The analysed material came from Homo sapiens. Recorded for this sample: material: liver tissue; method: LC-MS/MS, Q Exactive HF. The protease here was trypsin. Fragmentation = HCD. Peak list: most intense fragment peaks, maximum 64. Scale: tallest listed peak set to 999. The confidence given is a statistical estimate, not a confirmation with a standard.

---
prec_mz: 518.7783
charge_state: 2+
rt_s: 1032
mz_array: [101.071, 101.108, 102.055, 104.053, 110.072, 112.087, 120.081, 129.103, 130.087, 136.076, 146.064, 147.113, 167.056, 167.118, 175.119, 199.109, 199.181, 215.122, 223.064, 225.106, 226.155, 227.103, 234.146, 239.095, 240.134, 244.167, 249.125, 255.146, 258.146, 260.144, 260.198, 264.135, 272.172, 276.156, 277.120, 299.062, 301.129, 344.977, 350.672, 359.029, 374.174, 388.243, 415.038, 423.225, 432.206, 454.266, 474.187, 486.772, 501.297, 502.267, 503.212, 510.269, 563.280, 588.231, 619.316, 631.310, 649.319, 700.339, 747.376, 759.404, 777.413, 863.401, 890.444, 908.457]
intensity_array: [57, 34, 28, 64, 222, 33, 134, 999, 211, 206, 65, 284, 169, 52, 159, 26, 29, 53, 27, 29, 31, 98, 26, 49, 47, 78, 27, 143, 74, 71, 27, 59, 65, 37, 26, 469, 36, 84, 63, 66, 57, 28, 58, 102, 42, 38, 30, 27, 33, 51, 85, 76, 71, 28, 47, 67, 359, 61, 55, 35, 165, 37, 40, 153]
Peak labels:
ion	m/z
y1 +K	147.113
y2 +E	276.156
y3 +F	423.225
y5 +PE	649.319
y6 +K	777.413
y7 +M	908.457
b2 +KM	260.144
b3 +K	388.243
b7	890.444
y1-H2O	129.103
y1-NH3	130.087
y2-H2O	258.146
y5-H2O	631.310
y6-H2O	759.404
b4-H2O²⁺	234.146
a1	101.108
precursor-NH3²⁺	510.269
internal PEF	374.174
internal KPEF	502.267
internal PEFE	503.212
Imm-E	102.055
Imm-M	104.053
Imm-F	120.081
Rank 1: KMKPEFEK
Estimated confidence: confident
Lower-ranked matches: -
Mods: none | Chemical formula: C47H77N11O13S | Monoisotopic mass: 1035.5423 Da | Error: -0.2 ppm | Matched intensity: 51% | Backbone bonds with an ion: 6 of 7 | Protein: Protein disulfide-isomerase A5 (PDIA5, Q14554) | Stretches of unproven order: P4-E5